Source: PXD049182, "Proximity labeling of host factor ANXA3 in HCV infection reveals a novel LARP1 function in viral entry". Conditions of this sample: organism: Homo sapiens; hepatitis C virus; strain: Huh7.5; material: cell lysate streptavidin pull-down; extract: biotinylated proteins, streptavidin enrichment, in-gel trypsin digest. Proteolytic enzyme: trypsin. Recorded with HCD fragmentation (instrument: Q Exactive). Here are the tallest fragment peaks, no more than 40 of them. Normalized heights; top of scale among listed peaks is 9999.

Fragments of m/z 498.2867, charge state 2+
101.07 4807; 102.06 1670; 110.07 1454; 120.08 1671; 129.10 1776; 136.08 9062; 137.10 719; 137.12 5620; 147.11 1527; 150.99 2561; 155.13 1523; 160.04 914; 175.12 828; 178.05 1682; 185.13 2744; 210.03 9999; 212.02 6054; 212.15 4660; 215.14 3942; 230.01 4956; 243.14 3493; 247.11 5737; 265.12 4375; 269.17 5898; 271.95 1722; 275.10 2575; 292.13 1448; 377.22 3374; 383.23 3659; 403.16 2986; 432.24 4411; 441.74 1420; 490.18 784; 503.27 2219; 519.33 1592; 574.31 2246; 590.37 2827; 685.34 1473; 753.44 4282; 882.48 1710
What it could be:
1. IEYAK[Label:13C(6)15N(2)]PTR[Label:13C(6)15N(4)] [99%]
Modified residues: a heavy SILAC label on K5 and a heavy SILAC label on R8
Chemical formula: C32[13C]12H72N6[15N]6O13
Calculated mass: 994.5566 Da
Precursor error: +2.2 ppm
Cleavages seen: 6 of 7
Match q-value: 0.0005
Explained peaks:
101.07 4807 [?]; 102.06 1670 [Imm-E]; 110.07 1454 [?]; 120.08 1671 [?]; 129.10 1776 [?]; 136.08 9062 [Imm-Y]; 137.10 719 [?]; 137.12 5620 [?]; 147.11 1527 [?]; 150.99 2561 [?]; 155.13 1523 [?]; 160.04 914 [?]; 175.12 828 [?]; 178.05 1682 [?]; 185.13 2744 [y1+]; 210.03 9999 [?]; 212.02 6054 [?]; 212.15 4660 [?]; 215.14 3942 [a2+]; 230.01 4956 [?]; 243.14 3493 [b2+]; 247.11 5737 [?]; 265.12 4375 [?]; 269.17 5898 [?]; 271.95 1722 [?]; 275.10 2575 [?]; 292.13 1448 [?]; 377.22 3374 [y6++]; 383.23 3659 [y3+]; 403.16 2986 [?]; 432.24 4411 [?]; 441.74 1420 [y7++]; 490.18 784 [?]; 503.27 2219 [?]; 519.33 1592 [y4+]; 574.31 2246 [?]; 590.37 2827 [y5+]; 685.34 1473 [?]; 753.44 4282 [y6+]; 882.48 1710 [y7+]